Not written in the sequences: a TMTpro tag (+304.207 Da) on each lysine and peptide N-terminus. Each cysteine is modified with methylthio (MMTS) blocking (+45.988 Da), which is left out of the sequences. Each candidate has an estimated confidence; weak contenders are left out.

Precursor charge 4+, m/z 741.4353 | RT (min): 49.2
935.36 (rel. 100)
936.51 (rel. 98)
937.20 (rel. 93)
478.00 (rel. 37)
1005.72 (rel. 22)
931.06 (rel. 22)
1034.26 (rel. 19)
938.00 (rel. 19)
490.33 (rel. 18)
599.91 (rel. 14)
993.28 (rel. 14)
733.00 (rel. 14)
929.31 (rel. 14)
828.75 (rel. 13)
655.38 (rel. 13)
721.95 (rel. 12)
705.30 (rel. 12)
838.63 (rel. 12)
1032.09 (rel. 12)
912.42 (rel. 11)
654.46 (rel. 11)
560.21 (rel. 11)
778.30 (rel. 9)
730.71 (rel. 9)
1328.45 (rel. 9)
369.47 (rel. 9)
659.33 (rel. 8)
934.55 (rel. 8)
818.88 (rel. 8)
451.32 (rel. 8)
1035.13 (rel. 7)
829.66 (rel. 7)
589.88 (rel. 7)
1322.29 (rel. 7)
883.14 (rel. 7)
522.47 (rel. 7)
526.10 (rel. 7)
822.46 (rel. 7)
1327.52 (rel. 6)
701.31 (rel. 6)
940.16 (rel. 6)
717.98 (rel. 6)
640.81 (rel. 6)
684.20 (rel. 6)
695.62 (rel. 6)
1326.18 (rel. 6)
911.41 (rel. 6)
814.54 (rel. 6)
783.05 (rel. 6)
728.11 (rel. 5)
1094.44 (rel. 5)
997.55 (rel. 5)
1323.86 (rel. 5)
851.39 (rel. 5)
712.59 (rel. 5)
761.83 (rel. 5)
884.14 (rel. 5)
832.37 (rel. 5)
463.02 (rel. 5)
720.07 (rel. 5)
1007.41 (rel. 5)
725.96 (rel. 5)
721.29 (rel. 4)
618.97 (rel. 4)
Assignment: KLEAQETLNEEDKAK (0.99)
Modified residues: only the fixed ones | Elemental formula: C105[13C]28H224N24[15N]8O41 | Mass error: -0.3 ppm | Matched intensity: 17% | Bond coverage: 8 of 14 | Organism: Homo sapiens | Stretches of unproven order: L2-E3, A4-E6, L8-E10, E11-D12
Interpreted peaks: b1++ 369.47, y1 451.32, y3++ 478.00, b3++ 490.33, y2 522.47, y5++ 599.91, b6++ 654.46, b7++ or y13+++ 705.30, y8++ 778.30, y9++ 828.75, b10++ 883.14

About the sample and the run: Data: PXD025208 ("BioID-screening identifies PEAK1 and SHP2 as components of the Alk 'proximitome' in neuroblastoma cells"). The sample material stems from Homo sapiens. Experimental condition: strain: neuroblastoma cell line expressing inducible ALK-BirA*; material: cells; extract: streptavidin pull-down of biotinylated proteins. Proteins were digested with trypsin. Fragmentation: CID; instrument: Orbitrap Fusion Lumos. Fragments were measured at unit resolution, so match them within 0.5 m/z.